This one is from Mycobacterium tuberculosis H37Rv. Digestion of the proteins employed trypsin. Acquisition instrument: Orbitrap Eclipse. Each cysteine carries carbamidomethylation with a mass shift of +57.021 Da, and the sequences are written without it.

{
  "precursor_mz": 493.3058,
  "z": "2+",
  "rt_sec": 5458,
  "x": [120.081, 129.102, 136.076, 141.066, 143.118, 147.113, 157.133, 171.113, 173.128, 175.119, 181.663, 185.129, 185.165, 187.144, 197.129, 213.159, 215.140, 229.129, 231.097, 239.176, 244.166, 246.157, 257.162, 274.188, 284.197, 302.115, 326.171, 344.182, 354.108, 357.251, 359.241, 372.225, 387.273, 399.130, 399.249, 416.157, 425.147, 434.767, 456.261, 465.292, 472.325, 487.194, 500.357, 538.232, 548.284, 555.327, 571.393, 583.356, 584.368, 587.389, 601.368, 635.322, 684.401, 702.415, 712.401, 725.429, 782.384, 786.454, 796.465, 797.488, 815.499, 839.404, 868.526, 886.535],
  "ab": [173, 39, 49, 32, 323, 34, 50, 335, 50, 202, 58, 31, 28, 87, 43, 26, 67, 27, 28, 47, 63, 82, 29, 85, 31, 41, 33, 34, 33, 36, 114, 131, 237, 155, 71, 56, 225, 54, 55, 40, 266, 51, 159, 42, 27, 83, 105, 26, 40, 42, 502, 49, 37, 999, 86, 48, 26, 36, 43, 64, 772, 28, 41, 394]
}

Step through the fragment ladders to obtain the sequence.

The precursor's neutral mass is 984.597 Da, given m/z 493.3058 and charge 2+.

The y ions, taken from the C-terminus, build up from water plus a proton (19.018):
y1 175.119: +156.101 = R
y2 246.157: +71.038 = A
y3 359.241: +113.084 = L/I
y4 472.325: +113.084 = L/I
y5 601.368: +129.043 = E
y6 702.415: +101.047 = T
y7 815.499: +113.084 = L/I
y8 886.535: +71.036 = A
The last y ion falls 99.07 short of MH+, which corresponds to V

The b ladder begins at 1.007 (a proton) and is read from the N-terminus:
b2 171.113: +170.106 = a gap, perhaps A + V, or G + L/I
b3 284.197: +113.084 = L/I

The matching peptide is VALTELLAR; 984.597 Da is its calculated mass. Caveat: nothing in these steps tells L from I.

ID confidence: firm, 99%
Peak labels: a(2) 143.12, int. AL-CO 157.13, b(2) 171.11, y(1) 175.12, int. AL 185.13, int. LT-CO 187.14, int. LT-H2O 197.13, int. LT 215.14, y(2)-NH3 229.13, int. TE 231.10, y(2) 246.16, b(3) 284.20, int. LTE-H2O 326.17, int. LTE 344.18, y(3) 359.24, y(7)-H2O++ 399.25, y(8)-H2O++ 434.77, y(4) 472.33, y(5)-H2O 583.36, y(5) 601.37, y(6)-H2O 684.40, y(6) 702.42, y(7)-H2O 797.49, y(7) 815.50, y(8)-H2O 868.53, y(8) 886.54
Apparently also in the isolation window: RADLVIGAVLVPGAK (3+), giving y(1) 147.11, y(4) 372.23, b(4) 456.26, b(5) 555.33, b(7) 725.43, b(8) 796.47